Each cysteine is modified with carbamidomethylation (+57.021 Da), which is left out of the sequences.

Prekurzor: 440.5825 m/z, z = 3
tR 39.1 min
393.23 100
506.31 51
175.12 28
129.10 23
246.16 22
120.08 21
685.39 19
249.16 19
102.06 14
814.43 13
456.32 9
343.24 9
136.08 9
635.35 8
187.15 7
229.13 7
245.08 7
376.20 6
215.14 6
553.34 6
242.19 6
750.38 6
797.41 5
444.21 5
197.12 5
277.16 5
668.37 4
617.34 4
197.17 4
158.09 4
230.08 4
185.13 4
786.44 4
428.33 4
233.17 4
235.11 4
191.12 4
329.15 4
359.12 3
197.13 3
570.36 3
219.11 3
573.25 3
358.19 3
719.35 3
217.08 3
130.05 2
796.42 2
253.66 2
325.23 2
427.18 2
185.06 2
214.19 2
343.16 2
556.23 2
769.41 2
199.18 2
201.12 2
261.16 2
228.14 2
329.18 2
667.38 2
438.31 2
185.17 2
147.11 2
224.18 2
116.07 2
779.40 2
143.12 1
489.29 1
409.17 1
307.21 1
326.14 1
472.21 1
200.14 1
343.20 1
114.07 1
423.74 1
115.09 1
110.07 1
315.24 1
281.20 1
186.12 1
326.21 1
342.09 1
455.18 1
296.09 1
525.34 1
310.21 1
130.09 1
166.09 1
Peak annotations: y1 (175.12), y2 (246.16), y3 (393.23), y3++ (197.12), y4 (506.31), y4++ (253.66), y5 (635.35), y6 (750.38), b2 (242.19), b3 (343.24), b4 (456.32), b5 (570.36), b6 (685.39), b6++ (343.20), b7 (814.43), y1-NH3 (158.09), y2-NH3 (229.13), y3-NH3 (376.20), y4-NH3 (489.29), y5-H2O (617.34), b2-H2O (224.18), b3-H2O (325.23), b3-NH3 (326.21), b4-H2O (438.31), b5-NH3 (553.34), b6-H2O (667.38), b6-NH3 (668.37), b7-H2O (796.42), b7-NH3 (797.41), a2 (214.19), a3 (315.24), a4 (428.33), a7 (786.44), int IT-CO (187.15), int FA-CO (191.12), int IT-H2O (197.13), int LN-CO (200.14), int IT (215.14), int DE-CO (217.08), int FA (219.11), int LN (228.14), int ND (230.08), int IF-CO (233.17), int DE (245.08), int IF (261.16), int TLN (329.18), int LND (343.16), int NDE (359.12), int TLND (444.21), int LNDE (472.21), imm(E) (102.06), imm(F) (120.08)
Best hit: KITLNDEIFAR
ID confidence: confident
Modified residues: none; Formula: C59H98N16O18; Share of listed intensity explained: 78%; Bonds covered: 9 of 10; Order not shown by the fragments: K1-I2

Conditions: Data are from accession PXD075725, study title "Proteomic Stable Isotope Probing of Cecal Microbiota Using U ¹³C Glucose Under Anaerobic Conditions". Protease for the digest: trypsin. Fragmentation was carried out by HCD, with Orbitrap Fusion Lumos as the instrument.